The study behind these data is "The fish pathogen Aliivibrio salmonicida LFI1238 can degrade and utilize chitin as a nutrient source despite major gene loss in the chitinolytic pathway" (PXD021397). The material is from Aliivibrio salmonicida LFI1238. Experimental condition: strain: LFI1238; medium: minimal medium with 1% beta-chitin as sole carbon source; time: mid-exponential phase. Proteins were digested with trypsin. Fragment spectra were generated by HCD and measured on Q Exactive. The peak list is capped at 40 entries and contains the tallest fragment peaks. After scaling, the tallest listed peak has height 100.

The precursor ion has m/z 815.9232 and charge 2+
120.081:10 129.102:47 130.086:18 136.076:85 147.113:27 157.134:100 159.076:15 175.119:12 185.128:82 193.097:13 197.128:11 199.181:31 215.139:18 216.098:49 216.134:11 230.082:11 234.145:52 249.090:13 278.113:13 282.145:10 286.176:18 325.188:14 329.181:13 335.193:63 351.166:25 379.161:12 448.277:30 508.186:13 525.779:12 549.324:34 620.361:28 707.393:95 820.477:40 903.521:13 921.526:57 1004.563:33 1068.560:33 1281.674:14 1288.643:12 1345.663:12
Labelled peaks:
mz,ion
157.134,a2+
707.393,y7+
136.076,immonium Y
185.128,b2+
335.193,y3+
921.526,y9+
234.145,y2+
216.098,int TGG
129.102,y1-H2O+
820.477,y8+
549.324,y5+
1004.563,y10-CH4SO+
1068.560,y10+
448.277,y4+
620.361,y6+
147.113,y1+
215.139,int LT
286.176,b3+
130.086,y1-NH3+
159.076,int TG
1281.674,y13-CH4SO+
325.188,b4-H2O+
249.090,int M[Oxidation]T
278.113,int GGY
903.521,y9-H2O+
329.181,int LTGG
1345.663,y13+
379.161,int TGGY
1288.643,y12+
525.779,y10-H2O++
197.128,int LT-H2O
216.134,y2-H2O+
Assignment: ALTGGYM[Oxidation]TLSATLTSK (very strong)
Formula: C70H119N17O25S
Matched intensity: 89%
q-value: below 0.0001
Protein match: Adenosylmethionine-8-amino-7-oxononanoate aminotransferase (bioA, B6ESC8)
Organism: Aliivibrio salmonicida
Precursor neutral mass: 1629.832 Da
Stretches of unproven order: A1-L2, G5-Y6